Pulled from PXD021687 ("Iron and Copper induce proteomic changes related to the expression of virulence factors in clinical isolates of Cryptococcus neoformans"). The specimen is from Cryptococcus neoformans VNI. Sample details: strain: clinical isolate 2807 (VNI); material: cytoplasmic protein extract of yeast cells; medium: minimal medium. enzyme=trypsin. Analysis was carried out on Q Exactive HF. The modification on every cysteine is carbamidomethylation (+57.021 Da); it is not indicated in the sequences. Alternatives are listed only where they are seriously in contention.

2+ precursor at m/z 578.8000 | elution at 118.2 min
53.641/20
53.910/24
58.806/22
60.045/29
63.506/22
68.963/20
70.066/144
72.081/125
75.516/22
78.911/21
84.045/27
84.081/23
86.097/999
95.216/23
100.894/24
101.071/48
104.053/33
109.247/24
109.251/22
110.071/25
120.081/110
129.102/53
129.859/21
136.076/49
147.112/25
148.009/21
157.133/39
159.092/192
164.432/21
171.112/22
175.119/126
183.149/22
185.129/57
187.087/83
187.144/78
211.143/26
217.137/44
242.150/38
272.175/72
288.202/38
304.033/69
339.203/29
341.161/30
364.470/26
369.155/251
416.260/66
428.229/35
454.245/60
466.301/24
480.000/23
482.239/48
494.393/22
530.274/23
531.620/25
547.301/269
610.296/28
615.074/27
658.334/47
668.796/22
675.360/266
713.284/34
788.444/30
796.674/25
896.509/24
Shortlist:
* (pyro)-QAWIQMQLR (prob. 99%)
Chemical formula: C52H81N15O13S
Error: -0.4 ppm
Organism: Cryptococcus neoformans
Precursor neutral mass: 1155.585 Da
Order taken from the database: Q1-W3
Fragment assignments: 84.045: a1, 86.097: imm L/I, 101.071: imm Q, 104.053: imm M, 159.092: imm W, 175.119: y1, 242.150: IQ internal, 288.202: y2, 341.161: a3, 369.155: b3, 416.260: y3, 428.229: WIQ internal, 454.245: a4, 482.239: b4, 530.274: y4-17, 547.301: y4, 610.296: b5, 658.334: y5-17, 675.360: y5, 788.444: y6